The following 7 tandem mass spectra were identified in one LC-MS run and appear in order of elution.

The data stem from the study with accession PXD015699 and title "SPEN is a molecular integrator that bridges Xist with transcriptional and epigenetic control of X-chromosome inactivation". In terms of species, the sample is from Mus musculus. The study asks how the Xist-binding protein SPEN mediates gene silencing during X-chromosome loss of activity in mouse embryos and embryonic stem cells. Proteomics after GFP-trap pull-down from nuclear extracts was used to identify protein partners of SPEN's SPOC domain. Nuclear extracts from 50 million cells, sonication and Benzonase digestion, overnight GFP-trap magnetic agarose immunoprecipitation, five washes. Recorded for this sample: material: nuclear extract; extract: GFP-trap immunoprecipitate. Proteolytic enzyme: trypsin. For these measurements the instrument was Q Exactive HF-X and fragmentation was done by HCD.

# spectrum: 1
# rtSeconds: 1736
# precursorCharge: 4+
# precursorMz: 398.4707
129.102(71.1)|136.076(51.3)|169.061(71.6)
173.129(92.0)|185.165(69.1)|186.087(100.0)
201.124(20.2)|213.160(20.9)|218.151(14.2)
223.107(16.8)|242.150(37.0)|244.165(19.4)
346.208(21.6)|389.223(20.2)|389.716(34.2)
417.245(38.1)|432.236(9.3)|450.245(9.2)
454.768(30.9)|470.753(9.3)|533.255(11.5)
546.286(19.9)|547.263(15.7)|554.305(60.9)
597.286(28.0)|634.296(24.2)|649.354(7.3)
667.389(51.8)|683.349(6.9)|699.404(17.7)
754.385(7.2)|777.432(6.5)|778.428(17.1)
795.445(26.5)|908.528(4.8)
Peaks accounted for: 129.10 is y1-H2O | 185.17 is a2 | 454.77 is b9 2+ | 213.16 is b2 | 546.29 is y5 | 533.26 is y10 2+ | 754.39 is y7 | 683.35 is y6 | 908.53 is b9
ID: IVSLLSSHAHPSSQK, 90%

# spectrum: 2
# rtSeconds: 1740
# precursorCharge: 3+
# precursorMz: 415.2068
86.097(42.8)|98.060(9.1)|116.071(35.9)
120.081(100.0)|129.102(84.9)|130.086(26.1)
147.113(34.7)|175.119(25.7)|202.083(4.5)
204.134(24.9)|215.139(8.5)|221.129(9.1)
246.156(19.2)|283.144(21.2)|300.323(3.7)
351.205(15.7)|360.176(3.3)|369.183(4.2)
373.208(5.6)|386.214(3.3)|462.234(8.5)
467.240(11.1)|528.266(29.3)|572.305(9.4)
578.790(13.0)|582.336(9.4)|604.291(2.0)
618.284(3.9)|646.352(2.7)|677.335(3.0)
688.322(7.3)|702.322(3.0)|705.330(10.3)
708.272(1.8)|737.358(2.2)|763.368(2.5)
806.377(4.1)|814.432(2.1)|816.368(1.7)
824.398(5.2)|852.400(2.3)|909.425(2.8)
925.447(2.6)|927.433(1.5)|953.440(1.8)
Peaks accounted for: 120.08 is F immonium | 129.10 is y1-H2O | 147.11 is y1 | 528.27 is y9 2+ | 130.09 is y1-NH3 | 204.13 is y2 | 351.21 is y3 | 578.79 is y10 2+ | 462.23 is y4-NH3 | 618.28 is b6
ID: STSREGFQFGK, 99%

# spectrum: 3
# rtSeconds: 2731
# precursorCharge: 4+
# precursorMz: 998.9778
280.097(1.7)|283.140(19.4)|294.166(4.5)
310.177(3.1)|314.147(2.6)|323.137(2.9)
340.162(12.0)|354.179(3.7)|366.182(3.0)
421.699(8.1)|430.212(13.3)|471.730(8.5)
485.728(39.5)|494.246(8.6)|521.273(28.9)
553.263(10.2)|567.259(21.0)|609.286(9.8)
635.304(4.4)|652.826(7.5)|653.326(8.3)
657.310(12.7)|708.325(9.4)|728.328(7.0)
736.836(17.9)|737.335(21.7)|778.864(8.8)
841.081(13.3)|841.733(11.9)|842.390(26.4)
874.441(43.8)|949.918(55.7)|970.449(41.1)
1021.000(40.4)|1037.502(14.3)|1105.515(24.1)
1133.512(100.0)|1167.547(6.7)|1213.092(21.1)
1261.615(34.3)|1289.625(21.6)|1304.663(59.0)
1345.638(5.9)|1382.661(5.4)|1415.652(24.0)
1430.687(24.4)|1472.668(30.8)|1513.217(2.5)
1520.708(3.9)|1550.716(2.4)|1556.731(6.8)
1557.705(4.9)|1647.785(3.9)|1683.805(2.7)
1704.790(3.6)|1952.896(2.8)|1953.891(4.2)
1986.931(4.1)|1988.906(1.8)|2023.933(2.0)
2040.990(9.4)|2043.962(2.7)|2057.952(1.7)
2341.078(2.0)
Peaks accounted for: 1133.51 is b9 | 1304.66 is y11 | 874.44 is y7 | 970.45 is b8 | 1021.00 is y18 2+ | 485.73 is b8 2+ | 1472.67 is b13 | 521.27 is y4 | 842.39 is b7 | 1430.69 is y27 2+ | 1105.52 is a9 | 1415.65 is b12 | 737.34 is b13 2+ 13C | 1289.63 is y24 2+ | 567.26 is b9 2+ | 283.14 is internal PGQ | 736.84 is b13 2+ | 1037.50 is y8 | 841.08 is y23 3+ | 657.31 is b5 | 340.16 is internal QPN | 2040.99 is y18 | 708.33 is b12 2+ | 494.25 is b4 | 421.70 is b7 2+ | 728.33 is b13-NH3 2+ | 294.17 is b2 | 1953.89 is b18 13C | 354.18 is internal PQQ | 310.18 is y2 | 1952.90 is b18 | 314.15 is internal GQQ
ID: RHEAYGQQYPGQGPPTGQPPYGGHQPGLYPQQPNYK, 90%

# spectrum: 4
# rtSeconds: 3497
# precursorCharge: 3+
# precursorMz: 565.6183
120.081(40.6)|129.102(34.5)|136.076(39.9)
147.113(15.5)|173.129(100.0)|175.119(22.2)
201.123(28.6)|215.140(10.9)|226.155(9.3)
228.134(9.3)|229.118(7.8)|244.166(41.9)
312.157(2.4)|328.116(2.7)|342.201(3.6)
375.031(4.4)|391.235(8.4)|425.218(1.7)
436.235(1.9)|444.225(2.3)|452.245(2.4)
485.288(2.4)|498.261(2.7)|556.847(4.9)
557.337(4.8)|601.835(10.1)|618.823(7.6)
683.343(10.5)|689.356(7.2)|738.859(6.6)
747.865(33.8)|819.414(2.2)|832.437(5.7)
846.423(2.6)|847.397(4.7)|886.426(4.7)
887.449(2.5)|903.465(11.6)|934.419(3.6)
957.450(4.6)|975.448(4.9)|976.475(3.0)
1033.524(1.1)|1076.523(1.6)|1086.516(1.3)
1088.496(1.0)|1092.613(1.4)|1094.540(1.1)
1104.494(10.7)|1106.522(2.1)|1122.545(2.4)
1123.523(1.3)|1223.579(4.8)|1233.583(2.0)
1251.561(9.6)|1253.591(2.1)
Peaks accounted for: 173.13 is a2 | 244.17 is y2 | 120.08 is F immonium | 129.10 is y1-H2O | 747.87 is y12 2+ | 201.12 is b2 | 147.11 is y1 | 683.34 is y11 2+ | 226.16 is y2-H2O | 391.24 is y3 | 618.82 is y10 2+ | 738.86 is y12-H2O 2+ | 934.42 is b8 | 312.16 is b3-H2O
ID: SLEEGRDFIQEFPK, 99%

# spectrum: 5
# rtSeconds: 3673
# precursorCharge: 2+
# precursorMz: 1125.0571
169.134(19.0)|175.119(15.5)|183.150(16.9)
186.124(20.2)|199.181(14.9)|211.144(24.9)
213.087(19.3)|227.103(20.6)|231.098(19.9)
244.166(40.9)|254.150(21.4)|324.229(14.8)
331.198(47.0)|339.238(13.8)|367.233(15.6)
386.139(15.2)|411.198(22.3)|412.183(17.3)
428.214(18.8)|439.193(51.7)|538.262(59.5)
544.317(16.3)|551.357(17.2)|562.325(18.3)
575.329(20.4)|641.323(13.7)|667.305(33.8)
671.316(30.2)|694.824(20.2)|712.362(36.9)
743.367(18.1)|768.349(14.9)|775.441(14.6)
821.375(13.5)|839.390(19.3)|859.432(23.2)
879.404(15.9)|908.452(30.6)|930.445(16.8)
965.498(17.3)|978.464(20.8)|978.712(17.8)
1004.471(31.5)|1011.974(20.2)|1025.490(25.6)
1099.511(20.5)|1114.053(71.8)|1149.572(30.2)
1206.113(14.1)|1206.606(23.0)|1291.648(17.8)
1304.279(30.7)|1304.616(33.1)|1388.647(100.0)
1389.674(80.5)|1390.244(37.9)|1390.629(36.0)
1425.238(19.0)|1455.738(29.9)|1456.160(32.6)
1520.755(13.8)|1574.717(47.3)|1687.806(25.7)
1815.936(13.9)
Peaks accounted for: 1388.65 is y12 | 538.26 is y4 | 1574.72 is y14 | 667.31 is y5 | 1687.81 is y15 | 1025.49 is y9 | 1206.61 is b11-H2O | 1011.97 is y18 2+ | 694.82 is y12 2+ | 562.33 is b5 | 930.45 is y17 2+ | 544.32 is b5-H2O | 199.18 is a2 | 641.32 is b12 2+
ID: IIYTALGEPHEGSTLESFRE, 90%

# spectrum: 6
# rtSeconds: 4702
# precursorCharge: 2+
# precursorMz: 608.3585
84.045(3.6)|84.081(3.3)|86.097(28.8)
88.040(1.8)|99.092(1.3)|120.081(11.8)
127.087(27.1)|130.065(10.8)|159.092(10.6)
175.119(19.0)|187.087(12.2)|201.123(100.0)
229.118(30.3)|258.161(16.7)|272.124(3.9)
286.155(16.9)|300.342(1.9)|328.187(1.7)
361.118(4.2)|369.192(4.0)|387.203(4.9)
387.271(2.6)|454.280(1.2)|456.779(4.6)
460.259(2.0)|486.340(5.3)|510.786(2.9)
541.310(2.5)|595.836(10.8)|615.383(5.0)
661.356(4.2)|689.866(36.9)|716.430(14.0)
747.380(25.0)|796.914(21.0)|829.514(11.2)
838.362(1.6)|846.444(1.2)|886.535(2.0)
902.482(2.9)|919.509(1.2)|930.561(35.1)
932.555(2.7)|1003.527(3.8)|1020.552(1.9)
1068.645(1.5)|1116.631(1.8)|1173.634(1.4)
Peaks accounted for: 930.56 is y8 | 86.10 is L/I immonium | 175.12 is y1 | 286.16 is b2 | 258.16 is a2 | 716.43 is y6 | 829.51 is y7 | 159.09 is W immonium | 486.34 is y4 | 615.38 is y5 | 387.20 is b3 | 456.78 is y8-H2O 2+ | 369.19 is b3-H2O | 84.05 is E-H2O immonium | 387.27 is y3 | 1116.63 is y9
ID: VWTLTEVLVR, 99%

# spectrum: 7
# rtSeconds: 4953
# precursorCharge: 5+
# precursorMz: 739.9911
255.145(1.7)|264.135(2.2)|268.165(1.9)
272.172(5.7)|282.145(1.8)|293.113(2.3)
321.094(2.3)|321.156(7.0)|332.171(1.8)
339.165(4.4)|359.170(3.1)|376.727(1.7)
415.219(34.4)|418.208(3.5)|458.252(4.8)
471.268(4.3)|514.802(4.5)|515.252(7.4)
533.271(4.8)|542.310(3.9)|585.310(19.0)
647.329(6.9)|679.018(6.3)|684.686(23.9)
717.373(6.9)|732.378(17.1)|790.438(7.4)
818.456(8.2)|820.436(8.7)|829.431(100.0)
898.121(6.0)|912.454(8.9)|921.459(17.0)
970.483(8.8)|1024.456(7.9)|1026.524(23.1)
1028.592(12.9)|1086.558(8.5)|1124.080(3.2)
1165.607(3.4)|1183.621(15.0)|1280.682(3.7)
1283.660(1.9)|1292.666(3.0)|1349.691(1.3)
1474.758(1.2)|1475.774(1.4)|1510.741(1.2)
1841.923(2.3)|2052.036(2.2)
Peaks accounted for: 829.43 is y7 | 415.22 is y7 2+ | 585.31 is y5 | 732.38 is y6 | 1183.62 is y11 | 1086.56 is y10 | 272.17 is y2 | 533.27 is internal PPPPSG | 339.17 is internal PPSG | 471.27 is y4 | 542.31 is internal PIPPH | 1280.68 is y12 | 1165.61 is y11-H2O | 359.17 is internal PFN | 264.14 is internal PPS-H2O | 268.17 is b3 | 282.15 is internal PPS | 332.17 is internal PPH | 255.15 is y2-NH3
ID: AVPIPPHPIYIPPSMMEHTLPPPPSGLPFNAQPR, 90%